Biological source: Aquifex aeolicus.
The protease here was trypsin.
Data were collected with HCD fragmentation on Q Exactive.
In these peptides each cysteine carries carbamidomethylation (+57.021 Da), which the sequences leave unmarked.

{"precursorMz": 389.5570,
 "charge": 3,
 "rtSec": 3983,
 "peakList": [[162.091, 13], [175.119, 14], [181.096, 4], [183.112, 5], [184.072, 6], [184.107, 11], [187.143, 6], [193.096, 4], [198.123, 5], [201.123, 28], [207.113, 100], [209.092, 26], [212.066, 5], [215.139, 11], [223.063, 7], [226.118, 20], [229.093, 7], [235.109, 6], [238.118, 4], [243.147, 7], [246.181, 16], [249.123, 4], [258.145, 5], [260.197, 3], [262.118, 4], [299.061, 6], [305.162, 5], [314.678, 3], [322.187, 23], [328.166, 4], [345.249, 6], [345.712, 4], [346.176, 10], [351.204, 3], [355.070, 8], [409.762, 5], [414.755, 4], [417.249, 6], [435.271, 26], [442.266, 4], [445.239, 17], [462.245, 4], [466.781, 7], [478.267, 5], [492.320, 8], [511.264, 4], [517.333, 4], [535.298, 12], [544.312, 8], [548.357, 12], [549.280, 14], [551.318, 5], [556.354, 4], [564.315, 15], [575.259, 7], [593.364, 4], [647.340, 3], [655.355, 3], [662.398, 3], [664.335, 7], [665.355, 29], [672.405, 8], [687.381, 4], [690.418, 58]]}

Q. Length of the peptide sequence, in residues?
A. A total of 10 residues.

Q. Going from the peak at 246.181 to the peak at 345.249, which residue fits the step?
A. gap=99.068; residue=valine (V); residue mass=99.068

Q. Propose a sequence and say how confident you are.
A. SFNKPTFVVK
Confidence: near certain, 99%
Lower-ranked matches: none

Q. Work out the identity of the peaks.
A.
- a2, 207.113
- b2, 235.109
- y2, 246.181
- int. PTF-18, 328.166
- y3, 345.249
- y6(2+), 345.712
- int. PTF, 346.176
- y7(2+), 409.762
- y8(2+), 466.781
- y4, 492.320
- int. PTFVV, 544.312
- y5, 593.364
- y6-18, 672.405
- y6, 690.418

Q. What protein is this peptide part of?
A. Bifunctional phosphoglucose/phosphomannose isomerase (aq_750, O66954), residues 53 to 62.

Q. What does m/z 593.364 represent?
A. The peak at m/z 593.364 comes from y5, that is, the last 5 residues (TFVVK), charge 1+.

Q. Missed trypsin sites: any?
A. Zero.

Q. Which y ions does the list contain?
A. y2, y3, y4, y5, y6, y7 and y8.